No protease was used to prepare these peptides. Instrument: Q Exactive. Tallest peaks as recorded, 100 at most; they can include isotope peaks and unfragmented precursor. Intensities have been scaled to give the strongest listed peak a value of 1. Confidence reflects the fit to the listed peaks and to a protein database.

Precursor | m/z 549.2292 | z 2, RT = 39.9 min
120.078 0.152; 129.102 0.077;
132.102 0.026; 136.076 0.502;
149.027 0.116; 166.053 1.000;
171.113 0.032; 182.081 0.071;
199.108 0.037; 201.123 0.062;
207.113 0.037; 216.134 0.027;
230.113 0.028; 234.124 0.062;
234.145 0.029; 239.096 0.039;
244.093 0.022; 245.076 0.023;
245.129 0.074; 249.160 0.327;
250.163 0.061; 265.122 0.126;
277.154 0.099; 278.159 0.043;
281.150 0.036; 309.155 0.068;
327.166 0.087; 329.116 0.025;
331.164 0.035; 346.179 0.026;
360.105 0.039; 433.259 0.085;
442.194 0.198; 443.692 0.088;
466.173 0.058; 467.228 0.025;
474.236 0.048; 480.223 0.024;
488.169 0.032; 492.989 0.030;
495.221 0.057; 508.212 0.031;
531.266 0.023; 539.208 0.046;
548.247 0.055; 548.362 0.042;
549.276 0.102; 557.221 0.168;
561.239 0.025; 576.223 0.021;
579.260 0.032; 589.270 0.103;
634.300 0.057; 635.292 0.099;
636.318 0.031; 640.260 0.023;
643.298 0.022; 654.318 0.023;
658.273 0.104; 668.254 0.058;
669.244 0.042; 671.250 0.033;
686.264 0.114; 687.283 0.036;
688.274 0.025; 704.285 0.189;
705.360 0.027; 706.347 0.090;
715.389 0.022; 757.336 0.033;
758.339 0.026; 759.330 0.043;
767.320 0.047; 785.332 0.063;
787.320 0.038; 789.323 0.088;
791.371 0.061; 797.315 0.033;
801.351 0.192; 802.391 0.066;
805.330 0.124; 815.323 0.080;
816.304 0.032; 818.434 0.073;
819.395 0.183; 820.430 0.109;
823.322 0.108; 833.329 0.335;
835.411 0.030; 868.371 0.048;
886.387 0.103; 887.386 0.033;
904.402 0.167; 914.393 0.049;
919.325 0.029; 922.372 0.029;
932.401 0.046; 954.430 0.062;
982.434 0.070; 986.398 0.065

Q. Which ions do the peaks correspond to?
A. 166.053: y1, 265.122: y2, 245.129: b2, 346.179: b3, 474.236: b4, 704.285: b6, 833.329: b7, 932.401: b8, 201.123: y2-CH4SO, 688.274: y6-CH4SO, 789.323: y7-CH4SO, 815.323: b7-H2O, 816.304: b7-NH3, 914.393: b8-H2O, 904.402: a8, 309.155: int PTQ-H2O, 327.166: int PTQ, 360.105: int DDE, 442.194: int PTQD, 557.221: int PTQDD, 686.264: int PTQDDE

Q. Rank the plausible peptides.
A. FPTQDDEVM[Oxidation]
Match probability: 99%

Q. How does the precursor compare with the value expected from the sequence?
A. From the calculated m/z, 549.2264, an error of +5.1 ppm follows.

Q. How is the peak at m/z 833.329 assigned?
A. The signal at m/z 833.329 corresponds to b7, namely the first 7 residues (FPTQDDE), charge 1+.

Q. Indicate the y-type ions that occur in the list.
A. y1 and y2.

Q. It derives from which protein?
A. Probable ATP-dependent RNA helicase DDX47 (DDX47, Q9H0S4), residues 389 to 397.